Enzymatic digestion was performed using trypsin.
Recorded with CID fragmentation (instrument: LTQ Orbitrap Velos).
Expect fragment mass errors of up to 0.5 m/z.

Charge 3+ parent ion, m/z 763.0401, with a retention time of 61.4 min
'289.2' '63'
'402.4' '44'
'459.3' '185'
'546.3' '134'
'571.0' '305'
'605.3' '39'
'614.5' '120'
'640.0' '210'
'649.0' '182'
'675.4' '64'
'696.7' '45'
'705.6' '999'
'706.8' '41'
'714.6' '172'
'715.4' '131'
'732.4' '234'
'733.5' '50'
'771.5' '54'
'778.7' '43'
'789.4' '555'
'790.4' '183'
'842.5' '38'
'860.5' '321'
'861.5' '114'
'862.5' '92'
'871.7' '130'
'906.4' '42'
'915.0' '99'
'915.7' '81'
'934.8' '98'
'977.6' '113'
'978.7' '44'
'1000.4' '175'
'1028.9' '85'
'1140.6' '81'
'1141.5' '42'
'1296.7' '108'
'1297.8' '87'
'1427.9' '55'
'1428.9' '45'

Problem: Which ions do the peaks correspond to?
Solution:
  289.2 y(3) +GGR
  402.4 y(4) +L
  459.3 y(5) +G
  546.3 y(6) +S
  675.4 y(7) +E
  732.4 y(8) +G
  789.4 y(9) +G
  860.5 y(10) +A
  977.6 b(7)
  1140.6 b(8) +Y
  571.0 b(8)²⁺
  614.5 b(9)²⁺ +S
  1427.9 b(11) +SI
  714.6 b(11)²⁺
  871.7 b(15)²⁺
  915.0 b(16)²⁺ +S
  1000.4 b(18)²⁺ +GL
  1028.9 b(19)²⁺ +G
  771.5 y(9)-H2O
  842.5 y(10)-H2O
  1296.7 b(10)-H2O
  649.0 b(10)-H2O²⁺
  705.6 b(11)-H2O²⁺
  934.8 b(17)-H2O²⁺
  733.5 y(8)+i
  790.4 y(9)+i
  861.5 y(10)+i
  978.7 b(7)+i
  1141.5 b(8)+i
  1297.8 b(10)-H2O+i
  1428.9 b(11)+i

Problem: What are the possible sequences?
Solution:
1. [+229.1629]-AADEVFDYSSIAGGESGLGGR [firm, 99%]

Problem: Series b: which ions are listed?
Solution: b7, b8, b9, b11, b15, b16, b18 and b19.

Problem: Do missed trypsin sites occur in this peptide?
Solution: It has none.